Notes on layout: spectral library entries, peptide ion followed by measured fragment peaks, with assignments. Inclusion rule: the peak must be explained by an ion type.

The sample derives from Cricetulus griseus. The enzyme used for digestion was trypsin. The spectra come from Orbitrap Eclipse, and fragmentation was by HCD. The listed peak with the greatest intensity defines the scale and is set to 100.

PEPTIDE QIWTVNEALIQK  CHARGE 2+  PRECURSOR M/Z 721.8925
159.091 43 imm(W)
214.154 100 a(2)
224.137 17 b(2)-H2O
242.150 60 b(2)
258.143 16 y(2)-NH3
275.170 19 y(2)
388.253 19 y(3)
411.197 16 b(3)-NH3
572.371 15 y(5)
712.895 49 prec-H2O++
815.459 56 y(7)
914.529 31 y(8)
1015.582 39 y(9)
1201.647 85 y(10)
Estimated confidence: very likely

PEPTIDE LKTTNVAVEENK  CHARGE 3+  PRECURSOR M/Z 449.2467
147.112 78 y(1)
244.130 20 y(2)-NH3
261.155 40 y(2)
519.237 56 y(4)
541.290 24 b(5)-NH3
558.322 55 b(5)
618.306 100 y(5)
657.388 36 b(6)
689.344 49 y(6)
728.424 23 b(7)
Estimated confidence: near certain